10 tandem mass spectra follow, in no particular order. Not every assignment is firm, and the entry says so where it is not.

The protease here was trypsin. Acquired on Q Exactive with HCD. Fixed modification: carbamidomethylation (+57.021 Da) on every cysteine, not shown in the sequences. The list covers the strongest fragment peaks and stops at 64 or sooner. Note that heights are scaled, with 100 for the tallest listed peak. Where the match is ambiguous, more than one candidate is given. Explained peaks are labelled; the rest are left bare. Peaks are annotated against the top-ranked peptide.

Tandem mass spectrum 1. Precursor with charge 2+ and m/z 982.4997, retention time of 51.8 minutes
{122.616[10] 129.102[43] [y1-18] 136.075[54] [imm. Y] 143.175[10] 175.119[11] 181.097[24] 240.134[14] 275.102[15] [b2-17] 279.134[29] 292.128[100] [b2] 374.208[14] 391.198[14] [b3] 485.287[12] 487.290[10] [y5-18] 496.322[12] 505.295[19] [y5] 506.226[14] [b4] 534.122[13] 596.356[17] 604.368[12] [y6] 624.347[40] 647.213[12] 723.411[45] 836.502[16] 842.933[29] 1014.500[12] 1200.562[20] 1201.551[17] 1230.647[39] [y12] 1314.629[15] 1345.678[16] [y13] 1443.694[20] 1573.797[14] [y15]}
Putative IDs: {"YQVDIDPESEAIVTIGSK": "good"}
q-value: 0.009

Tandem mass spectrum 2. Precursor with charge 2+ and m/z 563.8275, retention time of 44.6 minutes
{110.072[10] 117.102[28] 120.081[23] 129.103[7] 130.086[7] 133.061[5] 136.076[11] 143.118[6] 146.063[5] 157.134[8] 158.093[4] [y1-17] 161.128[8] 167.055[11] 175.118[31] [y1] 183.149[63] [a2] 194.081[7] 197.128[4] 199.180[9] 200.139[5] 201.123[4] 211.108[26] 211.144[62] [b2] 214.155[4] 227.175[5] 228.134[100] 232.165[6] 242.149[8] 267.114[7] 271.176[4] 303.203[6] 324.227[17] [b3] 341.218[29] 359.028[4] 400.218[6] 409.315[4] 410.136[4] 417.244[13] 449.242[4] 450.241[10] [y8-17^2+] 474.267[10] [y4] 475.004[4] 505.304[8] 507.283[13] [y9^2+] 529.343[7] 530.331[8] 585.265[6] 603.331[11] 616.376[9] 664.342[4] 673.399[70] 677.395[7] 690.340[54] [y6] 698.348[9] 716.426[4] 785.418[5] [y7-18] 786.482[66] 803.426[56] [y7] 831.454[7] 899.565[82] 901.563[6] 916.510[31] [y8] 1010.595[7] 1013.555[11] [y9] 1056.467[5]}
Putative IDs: {"LPLLSEVAER": "good"}
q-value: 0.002

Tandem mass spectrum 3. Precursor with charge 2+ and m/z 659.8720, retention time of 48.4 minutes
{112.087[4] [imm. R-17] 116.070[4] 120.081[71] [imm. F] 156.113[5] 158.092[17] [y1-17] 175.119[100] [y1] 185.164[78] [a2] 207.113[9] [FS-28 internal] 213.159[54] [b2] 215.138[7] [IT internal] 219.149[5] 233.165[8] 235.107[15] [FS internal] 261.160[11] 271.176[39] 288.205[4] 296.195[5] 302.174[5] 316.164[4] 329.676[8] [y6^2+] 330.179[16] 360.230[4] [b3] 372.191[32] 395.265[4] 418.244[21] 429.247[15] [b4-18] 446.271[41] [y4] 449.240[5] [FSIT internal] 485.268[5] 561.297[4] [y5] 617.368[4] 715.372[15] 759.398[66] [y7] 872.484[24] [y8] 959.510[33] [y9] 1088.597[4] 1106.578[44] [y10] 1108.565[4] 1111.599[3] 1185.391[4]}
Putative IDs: {"LVFSITPDATVR": "firm"}
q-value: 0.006

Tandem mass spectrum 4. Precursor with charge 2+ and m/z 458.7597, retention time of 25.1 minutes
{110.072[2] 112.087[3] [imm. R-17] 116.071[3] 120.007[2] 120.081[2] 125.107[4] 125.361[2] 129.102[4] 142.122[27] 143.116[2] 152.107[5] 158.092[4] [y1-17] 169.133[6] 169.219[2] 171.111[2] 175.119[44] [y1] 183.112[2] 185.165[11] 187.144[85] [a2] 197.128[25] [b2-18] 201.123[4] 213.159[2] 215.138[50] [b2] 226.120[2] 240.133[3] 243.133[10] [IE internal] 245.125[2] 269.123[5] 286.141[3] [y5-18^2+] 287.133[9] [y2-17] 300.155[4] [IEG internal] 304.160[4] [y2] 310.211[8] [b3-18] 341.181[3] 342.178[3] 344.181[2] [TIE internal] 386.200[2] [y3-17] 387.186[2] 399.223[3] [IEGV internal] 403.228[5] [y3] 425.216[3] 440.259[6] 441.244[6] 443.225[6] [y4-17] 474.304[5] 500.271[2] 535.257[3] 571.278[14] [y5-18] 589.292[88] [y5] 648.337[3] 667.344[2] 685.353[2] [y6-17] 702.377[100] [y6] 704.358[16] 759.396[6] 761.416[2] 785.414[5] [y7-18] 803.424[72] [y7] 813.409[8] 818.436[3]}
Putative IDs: {"ITIEGVER": "good"}
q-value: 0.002

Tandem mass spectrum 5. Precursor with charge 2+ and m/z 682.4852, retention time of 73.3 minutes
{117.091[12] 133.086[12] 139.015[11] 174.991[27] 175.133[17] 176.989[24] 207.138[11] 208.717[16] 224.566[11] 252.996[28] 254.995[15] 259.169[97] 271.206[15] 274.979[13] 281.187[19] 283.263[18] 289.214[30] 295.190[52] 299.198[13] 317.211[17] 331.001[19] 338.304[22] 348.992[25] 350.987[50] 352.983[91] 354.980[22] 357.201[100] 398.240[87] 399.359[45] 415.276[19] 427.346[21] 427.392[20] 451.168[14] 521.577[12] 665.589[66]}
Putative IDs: none found

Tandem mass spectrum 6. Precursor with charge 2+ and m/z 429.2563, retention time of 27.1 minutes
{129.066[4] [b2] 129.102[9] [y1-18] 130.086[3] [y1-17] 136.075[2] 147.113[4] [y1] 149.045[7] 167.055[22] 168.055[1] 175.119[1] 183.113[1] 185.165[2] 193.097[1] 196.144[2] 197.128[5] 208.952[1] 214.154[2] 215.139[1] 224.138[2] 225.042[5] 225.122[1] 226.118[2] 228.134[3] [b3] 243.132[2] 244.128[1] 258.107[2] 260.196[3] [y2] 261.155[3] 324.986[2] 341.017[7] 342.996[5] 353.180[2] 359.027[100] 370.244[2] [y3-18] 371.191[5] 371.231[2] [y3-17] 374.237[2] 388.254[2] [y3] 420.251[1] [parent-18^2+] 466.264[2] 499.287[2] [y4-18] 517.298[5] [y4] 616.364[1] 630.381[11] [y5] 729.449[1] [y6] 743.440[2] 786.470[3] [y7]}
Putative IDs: {"AGVLEQLK": "good"}
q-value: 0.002

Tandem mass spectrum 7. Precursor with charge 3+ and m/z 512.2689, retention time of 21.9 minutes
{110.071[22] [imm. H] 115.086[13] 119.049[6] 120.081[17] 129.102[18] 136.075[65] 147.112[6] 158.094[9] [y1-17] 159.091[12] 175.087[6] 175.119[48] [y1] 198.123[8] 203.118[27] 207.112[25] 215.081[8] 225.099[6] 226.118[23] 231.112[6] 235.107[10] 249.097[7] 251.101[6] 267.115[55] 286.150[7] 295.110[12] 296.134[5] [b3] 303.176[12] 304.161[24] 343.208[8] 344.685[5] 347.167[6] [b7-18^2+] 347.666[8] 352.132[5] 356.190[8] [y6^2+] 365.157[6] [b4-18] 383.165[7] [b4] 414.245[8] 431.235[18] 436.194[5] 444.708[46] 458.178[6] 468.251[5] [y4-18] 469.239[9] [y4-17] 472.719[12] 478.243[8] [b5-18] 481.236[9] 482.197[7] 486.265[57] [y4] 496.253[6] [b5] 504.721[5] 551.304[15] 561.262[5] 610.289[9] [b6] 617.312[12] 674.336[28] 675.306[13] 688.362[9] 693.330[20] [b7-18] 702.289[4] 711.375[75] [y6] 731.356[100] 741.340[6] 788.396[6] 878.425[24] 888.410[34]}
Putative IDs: {"ASHSINTLPQPVDR": "good"}
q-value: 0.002

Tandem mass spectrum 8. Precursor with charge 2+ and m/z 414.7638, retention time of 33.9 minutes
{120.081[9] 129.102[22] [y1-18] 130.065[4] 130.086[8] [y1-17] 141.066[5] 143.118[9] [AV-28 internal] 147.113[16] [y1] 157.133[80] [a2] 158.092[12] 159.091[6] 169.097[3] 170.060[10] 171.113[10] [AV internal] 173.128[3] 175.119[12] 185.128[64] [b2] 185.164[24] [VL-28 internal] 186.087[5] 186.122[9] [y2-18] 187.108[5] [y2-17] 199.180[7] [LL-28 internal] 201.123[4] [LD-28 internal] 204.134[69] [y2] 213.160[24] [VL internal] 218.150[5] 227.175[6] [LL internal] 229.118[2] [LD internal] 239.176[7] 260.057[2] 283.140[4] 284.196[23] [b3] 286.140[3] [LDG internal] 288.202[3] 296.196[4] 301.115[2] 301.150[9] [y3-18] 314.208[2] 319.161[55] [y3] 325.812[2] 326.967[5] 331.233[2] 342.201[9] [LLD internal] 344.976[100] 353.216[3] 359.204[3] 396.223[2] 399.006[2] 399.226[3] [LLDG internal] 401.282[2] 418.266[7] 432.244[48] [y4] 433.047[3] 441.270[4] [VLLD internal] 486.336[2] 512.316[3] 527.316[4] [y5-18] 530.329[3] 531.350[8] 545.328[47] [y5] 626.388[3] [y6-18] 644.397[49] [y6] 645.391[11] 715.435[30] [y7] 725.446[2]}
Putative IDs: {"LAVLLDGK": "firm"}
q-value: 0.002

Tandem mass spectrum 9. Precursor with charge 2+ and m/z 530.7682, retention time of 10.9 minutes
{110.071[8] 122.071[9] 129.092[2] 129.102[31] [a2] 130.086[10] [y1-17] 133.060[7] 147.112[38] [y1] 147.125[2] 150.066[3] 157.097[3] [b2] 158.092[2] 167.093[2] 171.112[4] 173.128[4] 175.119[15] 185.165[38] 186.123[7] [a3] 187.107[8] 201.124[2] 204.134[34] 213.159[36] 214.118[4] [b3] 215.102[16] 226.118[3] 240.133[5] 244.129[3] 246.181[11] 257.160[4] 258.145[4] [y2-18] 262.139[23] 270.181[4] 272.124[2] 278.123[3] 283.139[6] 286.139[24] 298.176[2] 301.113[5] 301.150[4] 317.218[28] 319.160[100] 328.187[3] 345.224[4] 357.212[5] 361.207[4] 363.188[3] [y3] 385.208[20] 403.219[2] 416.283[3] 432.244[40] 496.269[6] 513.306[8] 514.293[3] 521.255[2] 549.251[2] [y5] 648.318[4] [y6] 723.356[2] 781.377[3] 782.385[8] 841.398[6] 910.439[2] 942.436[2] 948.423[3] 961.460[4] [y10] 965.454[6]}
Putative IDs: {"VGGAQVADSEK": "good"}
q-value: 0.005

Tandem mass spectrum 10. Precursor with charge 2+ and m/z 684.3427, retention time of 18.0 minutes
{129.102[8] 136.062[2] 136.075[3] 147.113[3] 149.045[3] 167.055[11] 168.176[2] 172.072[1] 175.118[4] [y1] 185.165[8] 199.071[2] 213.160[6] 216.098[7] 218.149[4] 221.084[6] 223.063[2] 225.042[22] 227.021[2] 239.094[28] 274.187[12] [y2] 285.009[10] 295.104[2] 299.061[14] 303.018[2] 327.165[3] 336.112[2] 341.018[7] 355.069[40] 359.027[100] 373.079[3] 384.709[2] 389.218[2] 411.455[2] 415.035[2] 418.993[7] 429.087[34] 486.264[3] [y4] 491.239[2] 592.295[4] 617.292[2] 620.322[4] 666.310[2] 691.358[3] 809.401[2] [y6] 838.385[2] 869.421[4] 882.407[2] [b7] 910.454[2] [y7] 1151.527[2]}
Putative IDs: {"KDVDTWHPDVR": "fair"}